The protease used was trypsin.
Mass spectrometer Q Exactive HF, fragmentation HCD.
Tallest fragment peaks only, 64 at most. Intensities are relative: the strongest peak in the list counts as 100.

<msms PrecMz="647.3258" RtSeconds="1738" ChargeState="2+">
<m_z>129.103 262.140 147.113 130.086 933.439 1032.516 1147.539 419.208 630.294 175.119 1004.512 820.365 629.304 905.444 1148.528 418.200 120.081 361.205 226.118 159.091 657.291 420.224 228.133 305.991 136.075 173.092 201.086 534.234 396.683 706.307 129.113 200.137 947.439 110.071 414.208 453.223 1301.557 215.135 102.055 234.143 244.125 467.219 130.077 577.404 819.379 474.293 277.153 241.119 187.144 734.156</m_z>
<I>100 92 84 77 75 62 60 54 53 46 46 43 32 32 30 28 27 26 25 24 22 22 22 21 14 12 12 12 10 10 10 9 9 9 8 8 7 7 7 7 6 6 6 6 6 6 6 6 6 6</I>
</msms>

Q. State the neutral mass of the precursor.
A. Using (m/z − 1.00728) × 2, the mass is 1292.637 Da.

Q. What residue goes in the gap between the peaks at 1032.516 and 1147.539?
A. A gap of 115.023 fits aspartate (D), residue mass 115.027.

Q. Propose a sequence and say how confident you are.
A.
  AENARDYLVDK [secure]

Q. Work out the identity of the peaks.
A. 147.113 is y1; 262.140 is y2; 361.205 is y3; 474.293 is y4; 201.086 is b2; 657.291 is b6; 820.365 is b7; 933.439 is b8; 467.219 is b8++; 1032.516 is b9; 1147.539 is b10; 129.103 is y1-H2O; 130.086 is y1-NH3; 244.125 is y2-H2O; 173.092 is a2; 629.304 is a6; 905.444 is a8; 1004.512 is a9; 277.153 is internal YL; 102.055 is immonium E; 129.113 is immonium R; 136.075 is immonium Y

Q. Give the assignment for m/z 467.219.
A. For m/z 467.219, the assignment is b8++: the first 8 residues (AENARDYL), charge 2+.

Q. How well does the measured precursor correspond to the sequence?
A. Error +0.7 ppm vs. calculated m/z 647.3253.